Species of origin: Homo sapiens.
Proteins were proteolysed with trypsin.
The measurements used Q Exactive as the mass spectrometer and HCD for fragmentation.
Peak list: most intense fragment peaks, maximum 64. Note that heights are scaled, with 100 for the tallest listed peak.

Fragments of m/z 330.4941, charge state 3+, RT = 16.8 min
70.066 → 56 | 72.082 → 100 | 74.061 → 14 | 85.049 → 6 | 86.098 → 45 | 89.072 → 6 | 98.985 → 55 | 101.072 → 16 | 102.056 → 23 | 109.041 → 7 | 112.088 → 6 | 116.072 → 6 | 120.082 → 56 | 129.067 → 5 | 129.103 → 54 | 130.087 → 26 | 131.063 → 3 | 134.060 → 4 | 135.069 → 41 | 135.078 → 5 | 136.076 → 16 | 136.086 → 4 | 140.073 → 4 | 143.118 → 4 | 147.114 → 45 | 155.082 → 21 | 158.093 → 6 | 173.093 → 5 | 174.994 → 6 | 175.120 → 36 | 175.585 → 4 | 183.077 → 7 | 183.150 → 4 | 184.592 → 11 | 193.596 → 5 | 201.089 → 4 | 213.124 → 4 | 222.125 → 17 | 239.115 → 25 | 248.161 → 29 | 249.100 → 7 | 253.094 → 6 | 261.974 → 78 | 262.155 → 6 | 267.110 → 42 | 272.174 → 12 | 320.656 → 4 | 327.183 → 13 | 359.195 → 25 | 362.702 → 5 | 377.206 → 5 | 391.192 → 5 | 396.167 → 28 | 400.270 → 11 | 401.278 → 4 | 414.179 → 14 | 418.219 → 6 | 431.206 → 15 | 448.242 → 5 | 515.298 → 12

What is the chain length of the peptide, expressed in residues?
Its length is 8 residues.

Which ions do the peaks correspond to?
y1 +K	147.114
y1++	74.061
y2 +T	248.161
y3 +E	377.206
y4 +A	448.242
b2 +HE	267.110
b2++	134.060
b3 +F	414.179
y1-H2O	129.103
y1-NH3	130.087
y2-NH3++	116.072
y3-H2O	359.195
b2-H2O	249.100
b3-H2O	396.167
a2	239.115
imm(Q)	101.072
imm(E)	102.056
imm(F)	120.082

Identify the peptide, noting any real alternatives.
  HEFQAETK (0.99)